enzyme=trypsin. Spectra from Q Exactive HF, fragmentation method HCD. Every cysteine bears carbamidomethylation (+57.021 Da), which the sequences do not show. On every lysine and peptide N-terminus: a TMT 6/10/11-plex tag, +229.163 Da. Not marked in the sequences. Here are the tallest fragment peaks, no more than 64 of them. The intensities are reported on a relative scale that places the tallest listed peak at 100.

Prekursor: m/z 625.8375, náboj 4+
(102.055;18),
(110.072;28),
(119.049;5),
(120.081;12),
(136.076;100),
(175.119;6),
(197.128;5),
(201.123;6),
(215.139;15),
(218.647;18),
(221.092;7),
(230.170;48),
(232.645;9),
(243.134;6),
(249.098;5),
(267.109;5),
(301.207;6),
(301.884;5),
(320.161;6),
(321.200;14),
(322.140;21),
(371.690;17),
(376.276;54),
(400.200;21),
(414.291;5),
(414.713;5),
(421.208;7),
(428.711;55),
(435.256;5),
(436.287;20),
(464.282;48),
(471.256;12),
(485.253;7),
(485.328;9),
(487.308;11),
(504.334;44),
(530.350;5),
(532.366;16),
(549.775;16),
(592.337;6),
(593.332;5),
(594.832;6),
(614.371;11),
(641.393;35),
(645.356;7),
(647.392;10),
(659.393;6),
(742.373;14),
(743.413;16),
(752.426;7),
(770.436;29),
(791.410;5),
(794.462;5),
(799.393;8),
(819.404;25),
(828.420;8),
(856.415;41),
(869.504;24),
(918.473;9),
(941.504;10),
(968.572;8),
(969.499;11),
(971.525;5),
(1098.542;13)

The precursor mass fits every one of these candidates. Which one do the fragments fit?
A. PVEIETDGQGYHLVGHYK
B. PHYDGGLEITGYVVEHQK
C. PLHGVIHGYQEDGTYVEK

B - PHYDGGLEITGYVVEHQK. Looking at matched b and y ions, we get 1 for A, 22 for B and 1 for C.

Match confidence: high
Annotated peaks:
376.276 y1
504.334 y2
641.393 y3
321.200 y3++
770.436 y4
869.504 y5
435.256 y5++
968.572 y6
594.832 y8++
645.356 y9++
464.282 b2
232.645 b2++
742.373 b4
371.690 b4++
799.393 b5
400.200 b5++
856.415 b6
428.711 b6++
969.499 b7
485.253 b7++
1098.542 b8
549.775 b8++
487.308 y2-NH3
752.426 y4-H2O
436.287 a2
828.420 a6
941.504 a7
197.128 int. IT-H2O
215.139 int. IT
221.092 int. GY
243.134 int. LE
249.098 int. EH-H2O
267.109 int. EH
320.161 int. GYV
322.140 int. TGY
421.208 int. TGYV
102.055 imm E
110.072 imm H
136.076 imm Y
230.170 whole tag